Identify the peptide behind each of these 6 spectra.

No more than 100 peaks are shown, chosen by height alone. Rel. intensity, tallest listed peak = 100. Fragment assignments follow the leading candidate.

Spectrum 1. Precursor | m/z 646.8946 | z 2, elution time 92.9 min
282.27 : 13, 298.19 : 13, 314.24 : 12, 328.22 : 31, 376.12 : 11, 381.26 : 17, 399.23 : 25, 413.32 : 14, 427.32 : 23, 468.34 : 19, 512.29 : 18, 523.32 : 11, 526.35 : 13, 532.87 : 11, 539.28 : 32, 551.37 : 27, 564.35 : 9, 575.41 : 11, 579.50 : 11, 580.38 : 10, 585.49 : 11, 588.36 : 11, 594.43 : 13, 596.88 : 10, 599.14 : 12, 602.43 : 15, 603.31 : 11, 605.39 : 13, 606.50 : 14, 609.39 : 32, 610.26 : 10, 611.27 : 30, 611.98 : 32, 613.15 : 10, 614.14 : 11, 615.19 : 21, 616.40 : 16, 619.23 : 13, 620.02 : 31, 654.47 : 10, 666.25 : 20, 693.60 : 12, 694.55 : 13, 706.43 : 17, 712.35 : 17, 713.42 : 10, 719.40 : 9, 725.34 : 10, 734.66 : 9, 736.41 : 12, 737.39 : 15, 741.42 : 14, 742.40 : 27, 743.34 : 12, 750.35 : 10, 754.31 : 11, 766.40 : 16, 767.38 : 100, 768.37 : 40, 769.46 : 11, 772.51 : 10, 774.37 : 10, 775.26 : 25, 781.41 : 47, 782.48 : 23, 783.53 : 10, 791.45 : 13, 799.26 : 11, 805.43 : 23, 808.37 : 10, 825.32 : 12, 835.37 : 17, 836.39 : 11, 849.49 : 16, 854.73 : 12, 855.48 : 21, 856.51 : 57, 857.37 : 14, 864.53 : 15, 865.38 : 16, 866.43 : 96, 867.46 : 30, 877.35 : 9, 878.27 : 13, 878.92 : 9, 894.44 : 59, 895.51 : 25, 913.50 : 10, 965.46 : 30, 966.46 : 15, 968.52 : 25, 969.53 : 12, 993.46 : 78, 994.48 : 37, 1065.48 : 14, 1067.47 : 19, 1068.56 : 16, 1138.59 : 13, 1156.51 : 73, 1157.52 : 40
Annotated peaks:
* 993.46 = y9
* 1156.51 = y10
* 894.44 = y8
* 781.41 = y7
* 1157.52 = y10 13C
* 994.48 = y9 13C
* 551.37 = y5
* 742.40 = b6
* 399.23 = b3
* 895.51 = y8 13C
* 968.52 = b8
* 782.48 = y7 13C
* 855.48 = b7
* 512.29 = b4
* 381.26 = b3-18
* 1138.59 = b10
* 743.34 = b6 13C
* 969.53 = b8 13C
* 725.34 = b6-17
Suggested sequence: K(+8)YVLDDLIVAK(+8)
ID confidence: confident, 99%

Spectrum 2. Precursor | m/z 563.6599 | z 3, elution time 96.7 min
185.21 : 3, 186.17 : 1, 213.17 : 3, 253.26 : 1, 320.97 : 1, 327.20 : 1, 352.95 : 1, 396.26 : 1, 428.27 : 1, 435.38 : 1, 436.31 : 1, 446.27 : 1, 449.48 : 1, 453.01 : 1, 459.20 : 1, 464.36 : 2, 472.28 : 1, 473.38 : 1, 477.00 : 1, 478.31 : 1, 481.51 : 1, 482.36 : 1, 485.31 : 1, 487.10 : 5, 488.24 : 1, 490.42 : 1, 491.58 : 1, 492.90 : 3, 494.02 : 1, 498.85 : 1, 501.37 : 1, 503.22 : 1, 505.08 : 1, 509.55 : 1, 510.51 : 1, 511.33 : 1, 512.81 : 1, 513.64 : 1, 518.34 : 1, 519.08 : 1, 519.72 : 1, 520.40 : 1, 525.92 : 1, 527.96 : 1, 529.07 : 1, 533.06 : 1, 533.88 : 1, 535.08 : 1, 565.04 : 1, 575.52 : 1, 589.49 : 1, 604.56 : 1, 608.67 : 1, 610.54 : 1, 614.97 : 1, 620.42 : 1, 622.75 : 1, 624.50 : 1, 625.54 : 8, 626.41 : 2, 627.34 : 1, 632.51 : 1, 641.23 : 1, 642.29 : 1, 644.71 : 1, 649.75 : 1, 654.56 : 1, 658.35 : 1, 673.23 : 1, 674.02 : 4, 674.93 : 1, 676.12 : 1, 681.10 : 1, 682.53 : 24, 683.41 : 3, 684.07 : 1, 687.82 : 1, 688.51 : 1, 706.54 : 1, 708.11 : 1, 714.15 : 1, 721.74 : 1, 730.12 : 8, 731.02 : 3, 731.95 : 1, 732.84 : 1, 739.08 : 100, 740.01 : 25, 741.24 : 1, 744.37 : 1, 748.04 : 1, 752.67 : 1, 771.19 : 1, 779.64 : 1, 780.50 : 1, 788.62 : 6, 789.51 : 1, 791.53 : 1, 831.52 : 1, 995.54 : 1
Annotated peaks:
* 739.08 = y12^2+
* 682.53 = y11^2+
* 730.12 = y12-18^2+
* 625.54 = y10^2+
* 788.62 = y13^2+
* 487.10 = y12-18^3+
* 185.21 = a2
* 213.17 = b2
* 492.90 = y12^3+
Suggested sequence: LVINTEEVFR(+6)PYAK(+4)
ID confidence: probable, 90%

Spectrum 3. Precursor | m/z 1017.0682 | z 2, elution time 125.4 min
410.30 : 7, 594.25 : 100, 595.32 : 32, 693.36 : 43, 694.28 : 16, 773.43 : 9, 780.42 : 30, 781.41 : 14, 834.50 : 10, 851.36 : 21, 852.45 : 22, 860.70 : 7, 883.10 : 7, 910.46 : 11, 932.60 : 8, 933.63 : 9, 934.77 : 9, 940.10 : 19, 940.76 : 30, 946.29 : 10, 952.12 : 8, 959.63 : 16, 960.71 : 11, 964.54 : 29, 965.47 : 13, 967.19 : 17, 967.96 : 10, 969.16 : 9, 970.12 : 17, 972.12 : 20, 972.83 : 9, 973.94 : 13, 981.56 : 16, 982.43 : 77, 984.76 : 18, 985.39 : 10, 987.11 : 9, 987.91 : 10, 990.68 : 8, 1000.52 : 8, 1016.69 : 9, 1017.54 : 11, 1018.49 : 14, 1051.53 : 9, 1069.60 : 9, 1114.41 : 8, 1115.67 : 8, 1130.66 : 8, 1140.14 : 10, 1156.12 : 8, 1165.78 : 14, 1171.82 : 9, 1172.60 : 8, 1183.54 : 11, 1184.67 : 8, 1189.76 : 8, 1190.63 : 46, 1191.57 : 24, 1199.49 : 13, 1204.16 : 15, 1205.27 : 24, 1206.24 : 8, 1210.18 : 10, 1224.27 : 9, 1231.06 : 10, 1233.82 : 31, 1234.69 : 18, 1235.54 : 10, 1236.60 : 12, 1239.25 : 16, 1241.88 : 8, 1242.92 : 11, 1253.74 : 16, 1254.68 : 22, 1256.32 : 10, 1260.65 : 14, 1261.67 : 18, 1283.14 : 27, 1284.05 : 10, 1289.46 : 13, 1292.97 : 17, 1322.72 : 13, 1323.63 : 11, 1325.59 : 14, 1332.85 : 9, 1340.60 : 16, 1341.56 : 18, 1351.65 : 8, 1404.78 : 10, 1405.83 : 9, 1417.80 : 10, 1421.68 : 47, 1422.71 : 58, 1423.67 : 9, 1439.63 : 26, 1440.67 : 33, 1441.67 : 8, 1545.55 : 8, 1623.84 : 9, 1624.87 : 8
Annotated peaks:
* 594.25 = y5
* 1422.71 = b15-17
* 1421.68 = b15-18
* 693.36 = y6
* 595.32 = y5 13C
* 780.42 = y7
* 964.54 = y9
* 1191.57 = y11
* 851.36 = y8
* 694.28 = y6 13C
* 1340.60 = b14
* 1253.74 = b13
* 1260.65 = y12-18
* 781.41 = y7 13C
* 965.47 = y9 13C
* 1322.72 = b14-18
* 1236.60 = b13-17
* 1423.67 = b15-17 13C
* 1069.60 = b11
* 1623.84 = b17
* 1051.53 = b11-18
* 1624.87 = b17 13C
* 860.70 = y17^2+
* 410.30 = y3
Suggested sequence: ITVAALDASNLLASVPSPQR(+10)
ID confidence: confident, 99%

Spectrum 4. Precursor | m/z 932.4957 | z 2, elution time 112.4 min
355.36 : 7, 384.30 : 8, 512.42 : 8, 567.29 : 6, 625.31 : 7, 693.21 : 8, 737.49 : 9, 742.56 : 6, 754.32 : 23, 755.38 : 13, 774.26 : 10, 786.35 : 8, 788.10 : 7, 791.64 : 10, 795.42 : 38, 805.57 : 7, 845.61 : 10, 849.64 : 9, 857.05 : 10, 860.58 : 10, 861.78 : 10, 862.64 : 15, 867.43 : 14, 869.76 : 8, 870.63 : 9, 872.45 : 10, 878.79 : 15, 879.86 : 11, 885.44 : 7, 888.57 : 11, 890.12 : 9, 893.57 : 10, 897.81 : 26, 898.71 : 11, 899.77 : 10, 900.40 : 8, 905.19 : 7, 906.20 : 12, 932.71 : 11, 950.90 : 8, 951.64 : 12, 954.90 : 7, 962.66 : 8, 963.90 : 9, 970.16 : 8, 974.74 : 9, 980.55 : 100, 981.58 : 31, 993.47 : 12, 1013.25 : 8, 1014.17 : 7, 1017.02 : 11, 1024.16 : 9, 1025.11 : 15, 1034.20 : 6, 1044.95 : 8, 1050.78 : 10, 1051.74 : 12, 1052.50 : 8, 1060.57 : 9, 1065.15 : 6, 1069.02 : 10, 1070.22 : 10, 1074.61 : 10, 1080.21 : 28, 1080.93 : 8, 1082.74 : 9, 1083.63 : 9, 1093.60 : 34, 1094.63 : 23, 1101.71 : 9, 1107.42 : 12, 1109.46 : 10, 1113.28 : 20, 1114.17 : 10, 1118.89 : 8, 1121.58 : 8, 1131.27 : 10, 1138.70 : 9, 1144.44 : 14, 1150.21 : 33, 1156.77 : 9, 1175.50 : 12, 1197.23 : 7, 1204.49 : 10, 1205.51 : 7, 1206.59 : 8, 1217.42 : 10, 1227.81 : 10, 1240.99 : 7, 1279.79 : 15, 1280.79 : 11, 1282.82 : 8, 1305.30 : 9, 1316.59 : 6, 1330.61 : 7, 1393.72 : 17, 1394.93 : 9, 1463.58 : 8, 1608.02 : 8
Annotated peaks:
* 980.55 = y10
* 795.42 = y8
* 1093.60 = y11
* 981.58 = y10 13C
* 754.32 = b6-17
* 1094.63 = y11 13C
* 1393.72 = y13
* 1279.79 = y12
* 867.43 = b7-17
* 755.38 = b6-17 13C
* 1280.79 = y12 13C
* 1109.46 = b10-17
* 384.30 = y4
* 625.31 = y6
* 567.29 = b5-18
Suggested sequence: QQDVNWLGQGLIQSAAK(+8)
ID confidence: confident, 99%

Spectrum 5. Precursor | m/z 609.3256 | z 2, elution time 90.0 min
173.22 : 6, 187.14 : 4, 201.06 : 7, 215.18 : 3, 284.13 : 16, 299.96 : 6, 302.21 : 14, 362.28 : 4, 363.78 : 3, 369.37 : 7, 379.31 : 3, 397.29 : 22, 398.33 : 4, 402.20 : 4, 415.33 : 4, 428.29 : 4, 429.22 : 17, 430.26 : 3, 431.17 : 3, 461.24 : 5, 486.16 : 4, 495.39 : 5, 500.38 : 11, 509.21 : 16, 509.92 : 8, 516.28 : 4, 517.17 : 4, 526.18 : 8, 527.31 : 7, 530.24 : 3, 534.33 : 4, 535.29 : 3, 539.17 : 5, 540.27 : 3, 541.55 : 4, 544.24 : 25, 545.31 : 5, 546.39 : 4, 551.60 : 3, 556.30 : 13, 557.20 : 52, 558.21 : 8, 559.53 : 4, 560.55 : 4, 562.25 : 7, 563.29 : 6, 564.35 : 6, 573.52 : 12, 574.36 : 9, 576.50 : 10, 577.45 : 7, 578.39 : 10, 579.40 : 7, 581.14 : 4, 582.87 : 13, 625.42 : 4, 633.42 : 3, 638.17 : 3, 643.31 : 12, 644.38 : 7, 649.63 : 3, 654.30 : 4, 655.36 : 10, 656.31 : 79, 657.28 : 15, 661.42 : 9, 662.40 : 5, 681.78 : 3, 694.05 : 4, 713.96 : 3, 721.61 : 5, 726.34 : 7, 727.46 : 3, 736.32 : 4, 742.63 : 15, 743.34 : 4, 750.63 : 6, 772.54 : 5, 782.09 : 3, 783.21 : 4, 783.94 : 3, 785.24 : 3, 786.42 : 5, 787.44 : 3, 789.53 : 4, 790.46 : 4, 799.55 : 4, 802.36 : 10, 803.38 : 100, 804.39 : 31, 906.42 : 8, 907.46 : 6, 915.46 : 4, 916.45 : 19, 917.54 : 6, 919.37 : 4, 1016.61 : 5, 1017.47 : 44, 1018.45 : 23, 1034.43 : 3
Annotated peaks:
* 803.38 = y6
* 656.31 = y5
* 557.20 = y4
* 1017.47 = y8
* 804.39 = y6 13C
* 544.24 = b5-18
* 1018.45 = y8 13C
* 397.29 = b4-18
* 916.45 = y7
* 429.22 = y3
* 509.21 = y8^2+
* 284.13 = b3-18
* 657.28 = y5 13C
* 302.21 = b3
* 643.31 = b6-18
* 500.38 = y8-18^2+
* 661.42 = b6
* 558.21 = y4 13C
* 562.25 = b5
* 201.06 = b2
* 917.54 = y7 13C
* 173.22 = a2
* 545.31 = b5-18 13C
* 415.33 = b4
* 534.33 = a5
* 398.33 = b4-18 13C
* 789.53 = b7
* 430.26 = y3 13C
* 633.42 = a6
Suggested sequence: SITLFVQEDR(+10)
ID confidence: confident, 99%

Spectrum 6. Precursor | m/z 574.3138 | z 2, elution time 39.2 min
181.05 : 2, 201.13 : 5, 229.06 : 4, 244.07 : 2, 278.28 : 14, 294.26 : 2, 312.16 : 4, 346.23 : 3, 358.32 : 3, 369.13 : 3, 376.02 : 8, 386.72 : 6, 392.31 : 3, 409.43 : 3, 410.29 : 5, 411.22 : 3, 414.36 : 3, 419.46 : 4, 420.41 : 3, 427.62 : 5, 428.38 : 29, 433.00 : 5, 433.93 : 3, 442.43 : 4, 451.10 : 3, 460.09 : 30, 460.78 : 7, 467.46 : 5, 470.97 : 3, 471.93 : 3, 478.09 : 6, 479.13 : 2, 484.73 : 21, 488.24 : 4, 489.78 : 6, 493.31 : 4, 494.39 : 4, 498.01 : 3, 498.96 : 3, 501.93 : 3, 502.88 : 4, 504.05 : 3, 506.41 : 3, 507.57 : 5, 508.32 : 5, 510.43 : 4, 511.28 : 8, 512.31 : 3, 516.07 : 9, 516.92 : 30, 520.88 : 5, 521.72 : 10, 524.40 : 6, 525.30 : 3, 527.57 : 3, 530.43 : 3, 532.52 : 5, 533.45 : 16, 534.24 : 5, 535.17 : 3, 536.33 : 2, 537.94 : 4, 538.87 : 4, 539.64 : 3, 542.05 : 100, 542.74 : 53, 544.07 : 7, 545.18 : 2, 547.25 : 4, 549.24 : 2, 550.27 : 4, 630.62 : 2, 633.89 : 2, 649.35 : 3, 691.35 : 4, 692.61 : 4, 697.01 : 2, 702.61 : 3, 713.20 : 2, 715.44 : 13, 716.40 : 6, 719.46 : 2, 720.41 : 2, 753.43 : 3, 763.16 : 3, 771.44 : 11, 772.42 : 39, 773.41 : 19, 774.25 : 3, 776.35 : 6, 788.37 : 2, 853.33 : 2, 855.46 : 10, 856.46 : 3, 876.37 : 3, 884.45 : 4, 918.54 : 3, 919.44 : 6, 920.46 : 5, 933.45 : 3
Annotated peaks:
* 772.42 = y7
* 460.09 = y8^2+
* 516.92 = y9^2+
* 484.73 = b9^2+
* 773.41 = y7 13C
* 278.28 = y2
* 715.44 = y6
* 511.28 = y4
* 376.02 = b3
* 919.44 = y8
* 716.40 = y6 13C
* 201.13 = a2
* 410.29 = y3
* 920.46 = y8 13C
* 550.27 = y5-18
* 493.31 = y4-18
* 229.06 = b2
* 512.31 = y4 13C
* 181.05 = y1
* 853.33 = b8-17
Suggested sequence: DLM(ox)GFGTK(+4)PR(+6)
ID confidence: confident, 99%

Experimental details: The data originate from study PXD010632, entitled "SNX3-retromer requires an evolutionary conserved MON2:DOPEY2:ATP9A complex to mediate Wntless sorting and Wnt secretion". Sample from Homo sapiens. Experimental condition: strain: RPE-1; material: cell lysate; extract: GFP nanotrap immunoprecipitation; silac channels: GFP (light), GFP-SNX3 (medium), GFP-SNX12 (heavy). Digestion protease: trypsin. Fragmentation was carried out by CID, with LTQ Orbitrap Velos as the instrument. Fragment masses are of low resolution, good to about 0.5 m/z.